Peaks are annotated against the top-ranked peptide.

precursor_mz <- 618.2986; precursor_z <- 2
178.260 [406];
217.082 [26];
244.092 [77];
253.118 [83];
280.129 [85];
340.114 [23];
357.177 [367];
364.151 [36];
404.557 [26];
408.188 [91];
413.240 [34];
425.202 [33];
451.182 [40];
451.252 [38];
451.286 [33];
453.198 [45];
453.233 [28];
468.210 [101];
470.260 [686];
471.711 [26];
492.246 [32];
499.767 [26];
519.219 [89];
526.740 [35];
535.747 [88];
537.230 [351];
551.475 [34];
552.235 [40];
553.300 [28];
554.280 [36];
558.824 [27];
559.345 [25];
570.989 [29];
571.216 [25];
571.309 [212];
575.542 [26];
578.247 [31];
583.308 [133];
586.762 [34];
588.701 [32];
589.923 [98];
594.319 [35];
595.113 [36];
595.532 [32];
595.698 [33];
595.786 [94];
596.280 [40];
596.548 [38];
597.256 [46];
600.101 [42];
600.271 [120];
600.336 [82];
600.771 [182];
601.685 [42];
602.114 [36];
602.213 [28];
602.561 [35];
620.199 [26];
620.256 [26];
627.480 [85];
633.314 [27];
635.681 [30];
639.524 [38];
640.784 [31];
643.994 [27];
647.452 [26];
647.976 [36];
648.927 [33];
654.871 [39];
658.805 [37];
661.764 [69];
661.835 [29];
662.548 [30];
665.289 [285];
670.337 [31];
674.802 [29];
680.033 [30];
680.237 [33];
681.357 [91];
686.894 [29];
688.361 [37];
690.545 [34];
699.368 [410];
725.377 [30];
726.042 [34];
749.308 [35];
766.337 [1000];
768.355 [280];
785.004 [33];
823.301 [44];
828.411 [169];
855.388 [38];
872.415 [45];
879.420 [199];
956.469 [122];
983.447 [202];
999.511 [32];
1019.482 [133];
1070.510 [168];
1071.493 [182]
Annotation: 280.129 y2 +NF, 408.188 y3 +Q, 537.230 y4 +E, 665.289 y5 +Q, 766.337 y6 +T, 879.420 y7 +L, 244.092 b2 +NE, 357.177 b3 +I, 470.260 b4 +L, 571.309 b5 +T, 699.368 b6 +Q, 828.411 b7 +E, 956.469 b8 +Q, 1070.510 b9 +N, 519.219 y4-H2O, 749.308 y6-NH3, 453.233 b4-NH3, 553.300 b5-H2O, 554.280 b5-NH3, 681.357 b6-H2O
Suggested sequence: NEILTQEQNF [confident, 99%]
Modifications: none
Formula: C53H82N14O20
Precursor error: -0.3 ppm
Matched intensity: 50%
Backbone bonds with an ion: 8 of 9
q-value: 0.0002
From protein: DENN domain-containing protein 2C (DENND2C, Q68D51)
Residues: 799-808
Organism: Homo sapiens
Precursor neutral mass: 1234.583 Da

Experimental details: In terms of species, the sample is from Homo sapiens. Conditions of this sample: material: brain tumor tissue; clinical group: medulloblastoma; extract: HLA class I immunoprecipitation (W6/32). Proteolytic digestion was not part of the sample preparation. The peptide ions were fragmented by CID; the mass spectrometer was Orbitrap Fusion Lumos.